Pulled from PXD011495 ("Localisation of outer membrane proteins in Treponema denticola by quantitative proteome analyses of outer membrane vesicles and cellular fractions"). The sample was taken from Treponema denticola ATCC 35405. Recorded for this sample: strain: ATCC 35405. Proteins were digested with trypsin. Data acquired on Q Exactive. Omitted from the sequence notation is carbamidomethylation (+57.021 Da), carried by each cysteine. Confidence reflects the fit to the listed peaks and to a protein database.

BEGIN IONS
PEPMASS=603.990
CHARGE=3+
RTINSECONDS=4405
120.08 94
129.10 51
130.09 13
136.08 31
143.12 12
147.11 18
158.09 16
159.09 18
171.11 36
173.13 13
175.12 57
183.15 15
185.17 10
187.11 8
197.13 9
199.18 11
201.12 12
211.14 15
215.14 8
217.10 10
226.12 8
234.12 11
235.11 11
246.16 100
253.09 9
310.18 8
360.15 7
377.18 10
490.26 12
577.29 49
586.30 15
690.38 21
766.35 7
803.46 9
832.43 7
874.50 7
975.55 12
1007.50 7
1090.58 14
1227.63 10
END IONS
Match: LGAPLMHDTALISLSDR [99%]
Formula: C78H132N22O25S
Bonds covered: 11 of 16
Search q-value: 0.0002
Source protein: Precorrin-3B C17-methyltransferase (cobJ, Q73Q21)
Protein's organism: Treponema denticola
Order taken from the database: L1-G2, A3-M6, S15-D16
What each peak is: 143.12 [a2] | 158.09 [y1-NH3] | 171.11 [b2] | 175.12 [y1] | 226.12 [internal-GAP] | 360.15 [y3-NH3] | 377.18 [y3] | 490.26 [y4] | 577.29 [y5] | 690.38 [y6] | 803.46 [y7] | 874.50 [y8] | 975.55 [y9] | 1007.50 [b10] | 1090.58 [y10] | 1227.63 [y11]